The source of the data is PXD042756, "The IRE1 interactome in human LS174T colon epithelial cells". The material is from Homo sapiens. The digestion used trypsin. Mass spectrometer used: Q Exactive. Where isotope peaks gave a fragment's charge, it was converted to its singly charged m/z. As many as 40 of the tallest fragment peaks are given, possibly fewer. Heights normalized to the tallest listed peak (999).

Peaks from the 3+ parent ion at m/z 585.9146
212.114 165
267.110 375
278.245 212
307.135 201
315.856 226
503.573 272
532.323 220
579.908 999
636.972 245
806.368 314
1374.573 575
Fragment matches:
| m/z | ion |
|---|---|
| 806.368 | y8 |
| 1374.573 | y14 |
| 267.110 | b2 +EH |
| 579.908 | p-H2O+++ |
Call: EHDSAEGSHTSGQSNGR [60%]
Neutral mass: 1754.722 Da